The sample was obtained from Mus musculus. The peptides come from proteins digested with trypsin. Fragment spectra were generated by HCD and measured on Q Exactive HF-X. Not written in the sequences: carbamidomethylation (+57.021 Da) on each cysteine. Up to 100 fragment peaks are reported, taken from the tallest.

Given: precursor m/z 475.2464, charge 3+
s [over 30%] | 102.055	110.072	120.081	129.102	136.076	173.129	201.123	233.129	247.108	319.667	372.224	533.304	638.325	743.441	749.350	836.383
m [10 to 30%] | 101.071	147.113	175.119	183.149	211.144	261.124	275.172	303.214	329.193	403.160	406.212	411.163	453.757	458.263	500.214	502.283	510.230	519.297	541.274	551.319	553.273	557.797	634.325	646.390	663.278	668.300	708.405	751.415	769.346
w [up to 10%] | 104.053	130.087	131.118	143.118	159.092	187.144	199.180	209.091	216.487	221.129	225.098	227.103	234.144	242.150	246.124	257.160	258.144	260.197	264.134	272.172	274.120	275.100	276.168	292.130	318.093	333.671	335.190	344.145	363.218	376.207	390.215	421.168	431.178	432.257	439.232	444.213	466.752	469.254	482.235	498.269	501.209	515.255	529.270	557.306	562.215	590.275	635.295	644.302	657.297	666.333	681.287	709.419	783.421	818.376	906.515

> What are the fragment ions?
175.119 y1 +R | 303.214 y2 +K | 432.257 y3 +E | 533.304 y4 +T | 646.390 y5 +I | 743.441 y6 +P | 372.224 y6^2 | 453.757 y7^2 +Y | 502.283 y8^2 +P | 335.190 y8^3 | 292.130 b2 +QY | 421.168 b3 +E | 681.287 b5 +PY | 363.218 y6-H2O^2 | 557.797 y9-H2O^2 | 274.120 b2-H2O | 275.100 b2-NH3 | 403.160 b3-H2O | 500.214 b4-H2O | 663.278 b5-H2O | 101.071 a1 | 264.134 a2 | 102.055 imm E | 136.076 imm Y

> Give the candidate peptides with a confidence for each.
QYEPYPITEKR (firm)
Likely co-fragmented peptide: HSDAVFTDNYTR (3+, m/z 475.88): 225.098 b2 | 276.168 y2 | 411.163 b4 | 439.232 y3 | 510.230 b5 | 553.273 y4 | 657.297 b6 | 668.300 y5 | 769.346 y6